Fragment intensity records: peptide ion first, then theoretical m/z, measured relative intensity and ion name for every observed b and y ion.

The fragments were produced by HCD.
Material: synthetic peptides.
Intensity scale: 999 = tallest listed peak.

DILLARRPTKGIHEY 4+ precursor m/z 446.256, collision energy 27
182.0812	50	y1
229.1183	40	b2
443.2458	10	y11(3+)
480.9405	100	y12(3+)
491.3000	40	b13(3+)
518.6352	999	y13(3+)
534.3143	30	b14(3+)
556.3299	50	y14(3+)

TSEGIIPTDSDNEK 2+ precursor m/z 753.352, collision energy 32
147.1128	20	y1
189.0870	70	b2
276.1554	10	y2
318.1296	30	b3
375.1510	160	b4
390.1983	50	y3
453.1960	60	y8(2+)
488.2351	180	b5
505.2253	20	y4
509.7380	20	y9(2+)
592.2573	80	y5
601.3192	30	b6
707.2842	40	y6
808.3319	40	y7
905.3847	999	y8
1018.4688	310	y9
1131.5529	30	y10
1188.5742	60	y11
1317.6168	20	y12

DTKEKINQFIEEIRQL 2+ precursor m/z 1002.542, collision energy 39
132.1019	40	y1
217.0819	150	b2
260.1605	90	y2
345.1768	190	b3
416.2616	539	y3
474.2195	879	b4
529.3456	859	y4
602.3144	200	b5
658.3882	440	y5
715.3985	220	b6
765.9355	60	y12(2+)
787.4308	539	y6
829.4414	50	b7
830.4568	50	y13(2+)
894.5043	50	y14(2+)
900.5149	490	y7
1047.5834	639	y8
1175.6418	370	y9
1289.6848	999	y10
1402.7689	450	y11
1530.8639	50	y12

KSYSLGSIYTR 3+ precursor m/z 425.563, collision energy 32
175.1190	210	y1
216.1343	20	b2
220.1186	30	y3(2+)
276.1666	210	y2
276.6606	20	y4(2+)
362.1872	10	b7(2+)
379.1976	30	b3
439.2299	999	y3
466.2296	130	b4
552.3140	170	y4
579.3137	50	b5
636.3351	70	b6
639.3461	100	y5
696.3675	150	y6
723.3672	80	b7

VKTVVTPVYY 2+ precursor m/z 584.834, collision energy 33
182.0812	809	y1
228.1707	120	b2
329.2183	90	b3
345.1445	999	y2
363.2314	100	b7(2+)
412.7657	10	b8(2+)
428.2867	180	b4
444.2129	10	y3
494.2973	20	b9(2+)
527.3552	170	b5
541.2657	220	y4
628.4028	340	b6
642.3134	130	y5
725.4556	150	b7
824.5240	639	b8
987.5873	130	b9
1069.5928	10	y9

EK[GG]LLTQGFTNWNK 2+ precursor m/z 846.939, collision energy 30
147.1128	90	y1
261.1557	280	y2
372.1878	370	b2
447.2350	210	y3
485.2718	400	b3
561.2780	210	y4
598.3559	90	b4
662.3256	300	y5
699.4036	40	b5
782.4175	40	y12(2+)
827.4622	40	b6
866.4155	739	y7
994.4741	310	y8
1095.5217	999	y9
1208.6058	629	y10
1321.6899	559	y11
1432.7219	30	b11

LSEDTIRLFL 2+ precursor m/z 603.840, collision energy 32
201.1234	290	b2
279.1703	160	y2
548.3555	380	y4
661.4396	220	y5
762.4872	569	y6
815.4258	250	b7
877.5142	849	y7
928.5098	290	b8
1006.5568	969	y8
1075.5782	260	b9
1093.5887	999	y9